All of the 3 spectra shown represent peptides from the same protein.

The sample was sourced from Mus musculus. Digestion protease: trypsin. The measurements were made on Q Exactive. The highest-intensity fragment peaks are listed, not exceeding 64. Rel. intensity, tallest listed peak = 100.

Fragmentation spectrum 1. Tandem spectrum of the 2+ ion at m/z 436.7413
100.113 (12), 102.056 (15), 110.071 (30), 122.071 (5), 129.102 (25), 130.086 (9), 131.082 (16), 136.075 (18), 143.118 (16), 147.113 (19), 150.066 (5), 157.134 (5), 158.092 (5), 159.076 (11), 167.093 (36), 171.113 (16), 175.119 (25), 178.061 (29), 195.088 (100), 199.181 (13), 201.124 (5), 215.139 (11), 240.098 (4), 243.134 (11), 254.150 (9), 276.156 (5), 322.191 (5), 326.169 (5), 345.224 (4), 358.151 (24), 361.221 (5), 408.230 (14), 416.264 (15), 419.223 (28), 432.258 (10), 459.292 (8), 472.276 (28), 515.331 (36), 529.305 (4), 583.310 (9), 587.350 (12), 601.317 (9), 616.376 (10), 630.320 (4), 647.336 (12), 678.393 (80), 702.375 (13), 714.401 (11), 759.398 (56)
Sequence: GHYVAGLR
Certainty: 0.99
Could also be: none close
Fragment annotation: 110.07 (immonium H), 136.08 (immonium Y), 143.12 (VA-CO internal), 158.09 (y1-NH3), 167.09 (a2), 171.11 (VA internal), 175.12 (y1), 195.09 (b2), 345.22 (y3), 358.15 (b3), 408.23 (y7²⁺), 416.26 (y4), 515.33 (y5), 678.39 (y6)

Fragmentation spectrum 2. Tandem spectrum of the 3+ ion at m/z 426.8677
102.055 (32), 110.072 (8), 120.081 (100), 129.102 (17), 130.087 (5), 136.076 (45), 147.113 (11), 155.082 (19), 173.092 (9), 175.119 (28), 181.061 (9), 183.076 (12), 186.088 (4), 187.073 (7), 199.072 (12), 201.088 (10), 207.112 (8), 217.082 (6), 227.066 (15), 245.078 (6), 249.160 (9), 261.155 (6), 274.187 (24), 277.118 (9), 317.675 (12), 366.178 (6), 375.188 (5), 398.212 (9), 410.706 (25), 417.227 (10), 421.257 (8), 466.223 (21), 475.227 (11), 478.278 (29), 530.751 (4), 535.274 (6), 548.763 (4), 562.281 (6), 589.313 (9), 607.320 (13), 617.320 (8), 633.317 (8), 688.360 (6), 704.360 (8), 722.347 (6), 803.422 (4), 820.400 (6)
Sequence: [Gln->pyro-Glu]-QAFEADVHHNK
Certainty: 0.99
Could also be: none close
Fragment annotation: 102.06 (immonium E), 110.07 (immonium H), 120.08 (immonium F), 129.10 (y1-H2O), 130.09 (y1-NH3), 147.11 (y1), 155.08 (a2), 173.09 (EA-CO internal), 183.08 (b2), 187.07 (AD internal), 201.09 (EA internal), 261.16 (y2), 277.12 (FE internal), 317.68 (y5²⁺), 366.18 (y6-H2O²⁺), 375.19 (y6²⁺), 398.21 (y3), 410.71 (y7²⁺), 466.22 (y8-H2O²⁺), 475.23 (y8²⁺), 535.27 (y4), 548.76 (y9²⁺), 617.32 (y5-NH3), 820.40 (y7)

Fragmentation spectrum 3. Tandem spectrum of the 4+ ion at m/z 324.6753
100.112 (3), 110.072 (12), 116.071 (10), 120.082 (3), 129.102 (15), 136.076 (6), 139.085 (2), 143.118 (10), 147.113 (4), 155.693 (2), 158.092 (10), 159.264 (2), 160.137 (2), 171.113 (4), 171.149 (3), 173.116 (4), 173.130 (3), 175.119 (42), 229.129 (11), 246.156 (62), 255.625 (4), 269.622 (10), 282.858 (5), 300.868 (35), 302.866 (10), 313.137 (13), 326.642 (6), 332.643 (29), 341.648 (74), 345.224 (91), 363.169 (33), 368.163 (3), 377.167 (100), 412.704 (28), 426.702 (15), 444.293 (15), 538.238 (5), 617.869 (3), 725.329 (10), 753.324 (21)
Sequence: RDEHSGAVVVAR
Certainty: 0.99
Could also be: none close
Fragment annotation: 110.07 (immonium H), 143.12 (AV-CO internal), 158.09 (y1-NH3), 171.11 (AV internal), 173.12 (y3²⁺), 175.12 (y1), 229.13 (y2-NH3), 246.16 (y2), 269.62 (b4²⁺), 313.14 (b5²⁺), 332.64 (b6-H2O²⁺), 341.65 (b6²⁺), 345.22 (y3), 368.16 (b7-H2O²⁺), 377.17 (b7²⁺), 426.70 (b8²⁺), 444.29 (y4), 538.24 (b4), 725.33 (a7), 753.32 (b7)

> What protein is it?
MAGUK p55 subfamily member 3 (Mpp3, O88910).

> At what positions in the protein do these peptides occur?
RDEHSGAVVVAR (153-164), GHYVAGLR (333-340), QAFEADVHHNK (440-450).

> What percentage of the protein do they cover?
They cover 31 of 568 residues (5%).